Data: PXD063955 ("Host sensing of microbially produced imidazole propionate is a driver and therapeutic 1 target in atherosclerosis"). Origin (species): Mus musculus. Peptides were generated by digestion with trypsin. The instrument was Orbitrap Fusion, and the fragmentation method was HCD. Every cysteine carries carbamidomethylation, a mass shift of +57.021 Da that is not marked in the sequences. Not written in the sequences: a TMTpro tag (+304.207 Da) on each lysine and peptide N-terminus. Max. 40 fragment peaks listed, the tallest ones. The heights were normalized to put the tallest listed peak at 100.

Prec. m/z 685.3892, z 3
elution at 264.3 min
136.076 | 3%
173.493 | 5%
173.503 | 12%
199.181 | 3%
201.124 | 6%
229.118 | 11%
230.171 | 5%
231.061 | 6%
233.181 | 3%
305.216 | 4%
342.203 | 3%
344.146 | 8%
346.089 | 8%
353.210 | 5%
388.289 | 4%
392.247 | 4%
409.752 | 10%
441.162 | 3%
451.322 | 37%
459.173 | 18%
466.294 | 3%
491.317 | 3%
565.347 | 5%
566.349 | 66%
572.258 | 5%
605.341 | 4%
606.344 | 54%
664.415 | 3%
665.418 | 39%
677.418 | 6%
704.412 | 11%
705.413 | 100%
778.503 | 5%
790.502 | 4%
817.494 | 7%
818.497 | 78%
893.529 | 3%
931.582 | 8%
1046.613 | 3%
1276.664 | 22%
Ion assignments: {"y1 +K": 451.32, "y2 +D": 566.35, "y3 +V": 665.42, "y4 +L": 778.50, "y5 +D": 893.53, "b1 +S": 392.25, "b2 +V": 491.32, "b3 +D": 606.34, "b4 +V": 705.41, "b5 +I": 818.50, "b6 +L": 931.58, "b7 +D": 1046.61, "b9 +DD": 1276.66, "a4": 677.42, "a5": 790.50, "internal-LD-CO": 201.12, "internal-LD": 229.12, "internal-DD": 231.06, "internal-ILD": 342.20, "internal-LDD": 344.15, "internal-DDD": 346.09, "internal-LDDD": 459.17, "whole tag": 305.22}
Interpretation: SVDVILDDDLVDK (99%)
Chemical formula: C78[13C]14H154N16[15N]4O31 | Error: +0.9 ppm | Explained intensity: 85% | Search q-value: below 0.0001 | Source protein: DNA replication licensing factor MCM3 (Mcm3, P25206) | Residues: 216-228 | Residues the ladder does not order: none